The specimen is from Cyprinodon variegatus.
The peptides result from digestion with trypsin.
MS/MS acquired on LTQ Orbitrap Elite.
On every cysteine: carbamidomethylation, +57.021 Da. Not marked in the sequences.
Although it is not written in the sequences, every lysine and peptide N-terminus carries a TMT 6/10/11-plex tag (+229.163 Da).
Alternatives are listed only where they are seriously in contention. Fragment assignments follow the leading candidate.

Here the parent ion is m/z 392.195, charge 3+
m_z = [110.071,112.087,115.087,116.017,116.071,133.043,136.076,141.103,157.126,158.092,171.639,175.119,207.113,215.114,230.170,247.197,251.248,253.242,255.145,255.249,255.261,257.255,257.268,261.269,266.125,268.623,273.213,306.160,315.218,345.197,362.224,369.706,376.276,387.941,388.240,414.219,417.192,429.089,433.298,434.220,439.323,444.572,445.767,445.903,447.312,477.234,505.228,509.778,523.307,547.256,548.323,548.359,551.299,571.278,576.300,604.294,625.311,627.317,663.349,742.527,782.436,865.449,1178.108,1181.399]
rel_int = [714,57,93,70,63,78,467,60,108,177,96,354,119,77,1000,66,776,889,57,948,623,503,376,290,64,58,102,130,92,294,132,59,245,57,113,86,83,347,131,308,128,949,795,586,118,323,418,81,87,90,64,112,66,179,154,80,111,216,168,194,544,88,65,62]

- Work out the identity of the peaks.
  y(1): 175.119
y(2): 306.160
y(3): 434.220
y(4): 571.278
b(1): 345.197
b(2): 505.228
b(3): 604.294
y(1)-NH3: 158.092
y(3)-NH3: 417.192
a(2): 477.234
a(3): 576.300
imm. H: 110.071
imm. R-NH3: 112.087
imm. C(cam): 133.043
whole tag: 230.170

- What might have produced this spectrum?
  DCVHQMR
Conf.: near certain, 99%
Close rivals: none

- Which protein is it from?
  glutaminase (A0A3Q2EB62), residues 113 to 119.

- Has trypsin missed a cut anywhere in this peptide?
  None were missed.